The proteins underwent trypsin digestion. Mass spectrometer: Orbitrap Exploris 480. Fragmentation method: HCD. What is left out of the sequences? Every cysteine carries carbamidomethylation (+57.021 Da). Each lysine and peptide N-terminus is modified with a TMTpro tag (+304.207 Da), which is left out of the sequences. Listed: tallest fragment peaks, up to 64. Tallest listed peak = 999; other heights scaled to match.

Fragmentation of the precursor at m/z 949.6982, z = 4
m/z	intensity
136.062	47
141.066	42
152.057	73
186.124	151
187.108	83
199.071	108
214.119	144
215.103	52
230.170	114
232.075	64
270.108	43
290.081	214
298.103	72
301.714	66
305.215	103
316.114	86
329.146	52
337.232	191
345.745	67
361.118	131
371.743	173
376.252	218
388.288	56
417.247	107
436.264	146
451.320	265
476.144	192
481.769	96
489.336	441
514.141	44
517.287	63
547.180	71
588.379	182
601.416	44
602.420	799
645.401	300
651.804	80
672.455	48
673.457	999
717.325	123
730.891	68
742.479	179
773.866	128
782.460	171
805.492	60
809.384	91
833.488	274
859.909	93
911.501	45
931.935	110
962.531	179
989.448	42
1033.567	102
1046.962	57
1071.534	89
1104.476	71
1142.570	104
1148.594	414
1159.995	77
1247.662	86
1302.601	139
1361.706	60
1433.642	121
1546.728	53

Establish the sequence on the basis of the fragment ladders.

The precursor at m/z 949.6982 with charge 4+ has a neutral mass of 3794.764 Da.

y series from the C-terminal end, starting value H2O + H+ (19.018):
y1 451.320: +432.302 = K(+304.21)
y2 588.379: +137.059 = H
y3 645.401: +57.022 = G
y4 782.460: +137.059 = H
y5 911.501: +129.041 = E
y6 1071.534: +160.033 = C(+57.02)
y7 1142.570: +71.036 = A
y8 1302.601: +160.031 = C(+57.02)
y9 1433.642: +131.041 = M
y10 1546.728: +113.086 = L/I
MH+ exceeds the last y ion by 2249.04, corresponding to residues not identified by this step

b ladder from the N-terminus, baseline proton = 1.007:
b1 376.252: +375.245 = A with the terminal +304.21
b2 489.336: +113.084 = L/I
b3 602.420: +113.084 = L/I
b4 673.457: +71.037 = A
b5 833.488: +160.031 = C(+57.02)
b6 962.531: +129.043 = E
b7 1033.567: +71.036 = A
b8 1148.594: +115.027 = D
b9 1247.662: +99.068 = V
b10 1361.706: +114.044 = N

Given the precursor mass, the b ion at 1361.706 and the y ion at 1546.728 break bonds that are 888.34 apart: residues not identified by this step

Partial sequence: ALLACEADVN[gap 888.34]LMCACEHGHK. Mass does not tell L from I, so L stands for either.

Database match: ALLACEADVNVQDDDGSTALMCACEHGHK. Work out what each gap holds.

888.34: VQDDDGSTA, 888.346 by calculation
Its calculated mass is 3794.762 Da, and the precursor gives 3794.764.

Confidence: 99%
Fragment assignments:
186.124	int. VN-28
187.108	int. DV-28
214.119	int. VN
215.103	int. DV
232.075	int. AC
290.081	int. CE
298.103	int. EAD-18
305.215	tag ion
316.114	int. EAD
329.146	int. DVN
361.118	int. ACE
376.252	b1
451.320	y1
476.144	int. CEAD
489.336	b2
588.379	y2
602.420	b3
645.401	y3
651.804	y8^2
673.457	b4
717.325	y9^2
773.866	y10^2
782.460	y4
805.492	a5
809.384	y11^2
833.488	b5
859.909	y12^2
911.501	y5
931.935	y14^2
962.531	b6
989.448	y15^2
1033.567	b7
1046.962	y16^2
1071.534	y6
1104.476	y17^2
1142.570	y7
1148.594	b8
1159.995	y18-17^2
1247.662	b9
1302.601	y8
1361.706	b10
1433.642	y9
1546.728	y10